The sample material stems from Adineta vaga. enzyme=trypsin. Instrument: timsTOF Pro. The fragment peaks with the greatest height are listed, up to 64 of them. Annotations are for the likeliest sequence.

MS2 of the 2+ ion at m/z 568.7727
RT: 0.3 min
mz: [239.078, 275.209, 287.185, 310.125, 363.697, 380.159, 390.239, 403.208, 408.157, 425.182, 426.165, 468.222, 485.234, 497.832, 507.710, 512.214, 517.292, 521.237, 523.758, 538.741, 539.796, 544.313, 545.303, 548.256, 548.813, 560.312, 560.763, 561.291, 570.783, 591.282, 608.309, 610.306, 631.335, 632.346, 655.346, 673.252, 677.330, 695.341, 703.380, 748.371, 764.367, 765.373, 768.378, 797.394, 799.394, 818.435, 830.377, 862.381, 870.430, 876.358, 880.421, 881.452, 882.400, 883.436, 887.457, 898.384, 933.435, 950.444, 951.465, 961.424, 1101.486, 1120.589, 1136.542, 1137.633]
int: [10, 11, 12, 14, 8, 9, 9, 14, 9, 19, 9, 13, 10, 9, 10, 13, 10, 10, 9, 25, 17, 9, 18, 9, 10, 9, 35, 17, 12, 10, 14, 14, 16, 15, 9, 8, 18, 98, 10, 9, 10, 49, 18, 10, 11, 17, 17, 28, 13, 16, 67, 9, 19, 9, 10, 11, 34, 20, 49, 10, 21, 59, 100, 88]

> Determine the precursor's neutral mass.
Result 1135.531 Da; calc: (m/z − 1.00728) × 2.

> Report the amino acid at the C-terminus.
The residue is lysine (K).

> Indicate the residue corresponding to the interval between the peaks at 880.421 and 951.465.
Gap: 71.044 | Match: alanine (A) | Residue mass: 71.037

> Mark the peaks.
{"275.21": "y(2)", "390.24": "y(3)", "608.31": "y(5)", "695.34": "y(6)", "880.42": "y(8)", "951.47": "y(9)", "544.31": "y(5)-64", "591.28": "y(5)-17", "677.33": "y(6)-18", "748.37": "y(7)-18", "887.46": "y(9)-64", "425.18": "b(5)-17", "512.21": "b(6)-17", "1136.54": "precursor"}

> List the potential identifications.
  ANANASAM(ox)DKK - 0.99